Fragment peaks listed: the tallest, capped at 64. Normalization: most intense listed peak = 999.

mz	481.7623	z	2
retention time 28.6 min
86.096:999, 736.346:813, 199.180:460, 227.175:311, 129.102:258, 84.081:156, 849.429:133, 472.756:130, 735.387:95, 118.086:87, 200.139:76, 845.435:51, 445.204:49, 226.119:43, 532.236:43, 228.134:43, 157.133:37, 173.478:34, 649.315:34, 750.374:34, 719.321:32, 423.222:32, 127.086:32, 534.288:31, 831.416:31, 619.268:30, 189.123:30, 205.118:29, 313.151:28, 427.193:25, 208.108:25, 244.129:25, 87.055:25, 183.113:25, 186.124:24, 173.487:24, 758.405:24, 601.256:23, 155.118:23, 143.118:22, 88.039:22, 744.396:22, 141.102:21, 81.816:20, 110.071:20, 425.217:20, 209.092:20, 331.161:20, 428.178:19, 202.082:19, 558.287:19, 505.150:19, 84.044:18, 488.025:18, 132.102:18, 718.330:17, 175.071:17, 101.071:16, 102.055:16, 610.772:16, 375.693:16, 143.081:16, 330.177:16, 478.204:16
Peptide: ILSDKNSSV (confident, 99%)
Modifications: none
Formula: C40H71N11O16
Calculated monoisotopic mass: 961.5080 Da
Protein's organism: Homo sapiens
Observed mass: 961.510 Da
Annotation: 84.081 imm K-NH3; 86.096 imm L/I; 87.055 imm N; 88.039 imm D; 118.086 y1; 175.071 int(SS); 199.180 a2; 202.082 int(NS); 205.118 y2; 227.175 b2; 244.129 int(DK); 313.151 int(SDK-H2O); 330.177 int(KNS); 331.161 int(SDK); 423.222 b8²⁺; 425.217 y8²⁺; 445.204 int(SDKN); 472.756 precursor-H2O²⁺; 534.288 y5; 649.315 y6; 718.330 y7-H2O; 719.321 y7-NH3; 736.346 y7; 758.405 b7; 831.416 y8-H2O; 845.435 b8; 849.429 y8

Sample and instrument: The analysed material came from Homo sapiens. There was no protease digestion in this experiment. Instrument: Orbitrap Fusion (fragmentation by HCD).